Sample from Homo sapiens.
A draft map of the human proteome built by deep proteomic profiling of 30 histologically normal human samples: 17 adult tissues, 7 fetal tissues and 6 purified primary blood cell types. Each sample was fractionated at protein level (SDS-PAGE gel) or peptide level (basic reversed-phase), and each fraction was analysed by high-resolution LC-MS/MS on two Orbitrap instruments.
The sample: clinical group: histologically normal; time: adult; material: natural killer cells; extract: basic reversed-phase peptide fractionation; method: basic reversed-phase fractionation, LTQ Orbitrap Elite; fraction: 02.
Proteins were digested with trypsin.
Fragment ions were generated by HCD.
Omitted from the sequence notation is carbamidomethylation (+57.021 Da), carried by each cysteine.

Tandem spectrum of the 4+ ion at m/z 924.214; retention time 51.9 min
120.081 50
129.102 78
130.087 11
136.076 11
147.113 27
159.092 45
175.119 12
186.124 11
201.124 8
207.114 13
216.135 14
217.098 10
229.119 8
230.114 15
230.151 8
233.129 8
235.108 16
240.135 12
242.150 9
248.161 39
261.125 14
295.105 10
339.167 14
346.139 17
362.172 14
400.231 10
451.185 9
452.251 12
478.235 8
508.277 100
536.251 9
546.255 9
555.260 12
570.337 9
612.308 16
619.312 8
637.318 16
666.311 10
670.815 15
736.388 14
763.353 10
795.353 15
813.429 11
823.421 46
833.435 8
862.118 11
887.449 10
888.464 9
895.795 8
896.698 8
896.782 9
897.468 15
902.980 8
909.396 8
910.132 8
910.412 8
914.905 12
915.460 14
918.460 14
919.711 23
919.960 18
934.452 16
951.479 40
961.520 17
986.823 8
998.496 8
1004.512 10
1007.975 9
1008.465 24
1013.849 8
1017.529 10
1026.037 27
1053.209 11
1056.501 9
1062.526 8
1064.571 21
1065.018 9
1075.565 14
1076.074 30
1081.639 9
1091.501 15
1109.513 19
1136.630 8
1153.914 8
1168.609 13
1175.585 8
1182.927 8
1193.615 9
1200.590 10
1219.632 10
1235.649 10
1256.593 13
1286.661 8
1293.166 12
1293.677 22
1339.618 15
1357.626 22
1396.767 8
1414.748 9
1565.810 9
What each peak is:
y1 +K: 147.113
y2 +T: 248.161
y4 +PY: 508.277
y5 +E: 637.318
y6 +V: 736.388
y7 +S: 823.421
y8 +Q: 951.479
y9 +I: 1064.571
y11 +TQ: 1293.677
y14 +SGK: 1565.810
y16++ +DI: 897.468
y17++ +K: 961.520
y18++ +E: 1026.037
y19++ +V: 1075.565
y20++ +W: 1168.609
y22+++ +FT: 862.118
y23+++ +T: 895.795
b2 +FS: 235.108
b4 +ES: 451.185
b6 +SK: 666.311
b7 +E: 795.353
b9 +GG: 909.396
b10 +V: 1008.465
b11 +T: 1109.513
b11++: 555.260
b13 +FT: 1357.626
b18++: 1007.975
b22++: 1200.590
b29+++: 1062.526
y1-H2O: 129.102
y1-NH3: 130.087
y2-H2O: 230.151
y5-H2O: 619.312
y8-NH3: 934.452
y10-NH3: 1175.585
y16-H2O++: 888.464
y18-NH3++: 1017.529
b2-H2O: 217.098
b3-H2O: 346.139
b11-H2O: 1091.501
b11-H2O++: 546.255
b13-H2O: 1339.618
b14-H2O++: 763.353
a2: 207.114
precursor-NH3++++: 919.711
internal GK: 186.124
internal VT: 201.124
internal SK: 216.135
internal VE: 229.119
internal TQ: 230.114
internal PY-CO: 233.129
internal QI: 242.150
internal PY: 261.125
internal PYT: 362.172
internal TFTW: 536.251
imm F: 120.081
imm Y: 136.076
imm W: 159.092
precursor-NH3++++ isotope: 919.960
y19++ isotope: 1076.074
Proposed peptides:
1. FSESSKEGGVTFTWVEKDISGKTQIQSVEPYTK picked at isotope +1 [0.90]
Modifications: none
Matched intensity: 74%
Backbone bonds with an ion: 23 of 32
Precursor neutral mass: 3692.827 Da (M+1 peak)
Residues whose order the peaks leave open: F1-S2, E3-S4, S5-K6, F12-T13, S20-K22, T23-Q24, P30-Y31